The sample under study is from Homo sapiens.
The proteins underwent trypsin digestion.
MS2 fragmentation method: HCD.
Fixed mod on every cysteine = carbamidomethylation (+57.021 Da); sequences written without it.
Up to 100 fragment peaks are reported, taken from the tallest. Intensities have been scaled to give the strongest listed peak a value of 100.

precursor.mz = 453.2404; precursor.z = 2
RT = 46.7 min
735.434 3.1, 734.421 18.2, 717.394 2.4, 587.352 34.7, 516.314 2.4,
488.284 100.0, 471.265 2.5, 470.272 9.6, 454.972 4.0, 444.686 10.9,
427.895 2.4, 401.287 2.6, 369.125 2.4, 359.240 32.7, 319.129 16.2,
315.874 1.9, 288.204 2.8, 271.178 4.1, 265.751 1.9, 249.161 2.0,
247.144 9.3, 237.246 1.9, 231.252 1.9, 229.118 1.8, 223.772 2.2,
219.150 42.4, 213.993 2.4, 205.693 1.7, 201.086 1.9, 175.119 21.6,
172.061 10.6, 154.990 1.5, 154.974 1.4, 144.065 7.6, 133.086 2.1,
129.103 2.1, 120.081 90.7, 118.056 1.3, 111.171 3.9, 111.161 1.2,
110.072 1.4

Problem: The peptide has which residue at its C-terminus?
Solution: R = arginine.

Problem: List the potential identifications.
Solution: [Acetyl]-EFVEALR
Est. probability: 99%
Alternatives: none close

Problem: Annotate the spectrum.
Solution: 175.119 = y1, 288.204 = y2, 359.240 = y3, 488.284 = y4, 587.352 = y5, 734.421 = y6, 172.061 = b1, 319.129 = b2, 271.178 = y2-NH3, 470.272 = y4-H2O, 717.394 = y6-NH3, 144.065 = a1, 201.086 = int EA, 219.150 = int FV-CO, 229.118 = int VE, 247.144 = int FV, 120.081 = Imm-F